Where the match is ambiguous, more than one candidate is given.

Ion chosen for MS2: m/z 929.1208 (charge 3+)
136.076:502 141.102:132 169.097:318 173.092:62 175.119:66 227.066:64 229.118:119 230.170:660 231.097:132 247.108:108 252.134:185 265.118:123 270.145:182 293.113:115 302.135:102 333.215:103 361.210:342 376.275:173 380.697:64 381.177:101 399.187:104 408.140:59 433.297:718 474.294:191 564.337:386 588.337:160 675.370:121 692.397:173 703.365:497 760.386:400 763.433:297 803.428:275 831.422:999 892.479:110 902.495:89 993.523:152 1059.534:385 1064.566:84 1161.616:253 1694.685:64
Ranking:
- [+229.1629]-MLNDGAVEYEDGTPATEAQMGK[+229.1629] (confidence 0.99)
Modifications: a TMT 6/10/11-plex tag on the N-terminus and a TMT 6/10/11-plex tag on K22 | Molecular formula: C112[13C]8H191N27[15N]2O42S2 | Calculated monoisotopic mass: 2784.3352 Da | Precursor error: +1.9 ppm | Cleavages seen: 16 of 21 | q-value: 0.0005 | Neutral mass: 2784.341 Da | Order taken from the database: V7-E8, Y9-T13
Identified fragments:
m/z 136.076: immonium Y
m/z 141.102: int(PA-CO)
m/z 169.097: int(PA)
m/z 173.092: int(AT)
m/z 229.118: int(VE)
m/z 230.170: cleaved tag
m/z 231.097: int(TE)
m/z 252.134: int(TPA-H2O)
m/z 265.118: int(EY-CO)
m/z 270.145: int(TPA)
m/z 293.113: int(EY)
m/z 302.135: int(ATE)
m/z 333.215: a1
m/z 361.210: b1
m/z 376.275: y1
m/z 399.187: int(PATE)
m/z 408.140: int(YED)
m/z 433.297: y2
m/z 474.294: b2
m/z 564.337: y3
m/z 588.337: b3
m/z 675.370: y4-NH3
m/z 692.397: y4
m/z 703.365: b4
m/z 760.386: b5
m/z 763.433: y5
m/z 803.428: a6
m/z 831.422: b6
m/z 892.479: y6
m/z 993.523: y7
m/z 1059.534: b8
m/z 1064.566: y8
m/z 1161.616: y9

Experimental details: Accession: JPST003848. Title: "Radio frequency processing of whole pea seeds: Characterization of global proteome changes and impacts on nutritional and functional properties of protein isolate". Derived from Lathyrus oleraceus subsp. oleraceus. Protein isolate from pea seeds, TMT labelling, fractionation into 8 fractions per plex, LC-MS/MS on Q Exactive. Sample details: material: seed protein isolate. The proteins underwent trypsin digestion. Run on Q Exactive, fragmented with HCD.